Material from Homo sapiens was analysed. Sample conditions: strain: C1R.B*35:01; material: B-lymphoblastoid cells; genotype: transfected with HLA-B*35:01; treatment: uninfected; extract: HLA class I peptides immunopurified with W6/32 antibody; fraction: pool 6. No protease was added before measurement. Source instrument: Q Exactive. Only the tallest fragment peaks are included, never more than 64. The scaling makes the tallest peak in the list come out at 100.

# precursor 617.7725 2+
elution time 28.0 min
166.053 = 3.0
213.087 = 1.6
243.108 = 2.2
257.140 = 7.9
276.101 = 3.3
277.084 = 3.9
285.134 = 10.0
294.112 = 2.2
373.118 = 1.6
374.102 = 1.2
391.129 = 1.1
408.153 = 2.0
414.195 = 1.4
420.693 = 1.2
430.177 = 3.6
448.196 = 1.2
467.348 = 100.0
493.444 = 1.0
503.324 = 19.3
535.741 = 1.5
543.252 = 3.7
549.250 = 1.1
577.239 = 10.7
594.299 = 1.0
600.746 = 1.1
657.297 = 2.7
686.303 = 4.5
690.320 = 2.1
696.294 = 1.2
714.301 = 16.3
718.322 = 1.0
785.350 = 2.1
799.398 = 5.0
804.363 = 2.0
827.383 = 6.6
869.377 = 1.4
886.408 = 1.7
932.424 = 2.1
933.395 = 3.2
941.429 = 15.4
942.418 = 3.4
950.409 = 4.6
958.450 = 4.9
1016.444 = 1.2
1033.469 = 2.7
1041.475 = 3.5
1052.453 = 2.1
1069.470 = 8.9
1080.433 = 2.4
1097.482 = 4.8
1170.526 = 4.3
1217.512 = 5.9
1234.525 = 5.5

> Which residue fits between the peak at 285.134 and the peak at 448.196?
A residue mass of 163.063, that of tyrosine (Y), matches the observed gap of 163.062.

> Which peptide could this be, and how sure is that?
HFYEHLNQM[+15.9949] (0.99)

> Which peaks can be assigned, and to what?
166.053: y1
257.140: a2
276.101: y2-H2O
277.084: y2-NH3
285.134: b2
294.112: y2
391.129: y3-NH3
408.153: y3
414.195: b6 2+
448.196: b3
543.252: internal YEHL
549.250: a4
577.239: b4
594.299: y5-CH4SO
686.303: a5
696.294: b5-H2O
714.301: b5
827.383: b6
886.408: y7-CH4SO
941.429: b7
950.409: y7
1033.469: y8-CH4SO
1052.453: b8-NH3
1069.470: b8
1080.433: y8-NH3
1097.482: y8
1234.525: precursor

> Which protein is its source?
Rotatin (RTTN, Q86VV8), residues 1485 to 1493.

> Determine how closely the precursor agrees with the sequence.
theoretical_mz=617.7691; error=+5.5 ppm.

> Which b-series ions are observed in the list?
b2, b3, b4, b5, b6, b7 and b8.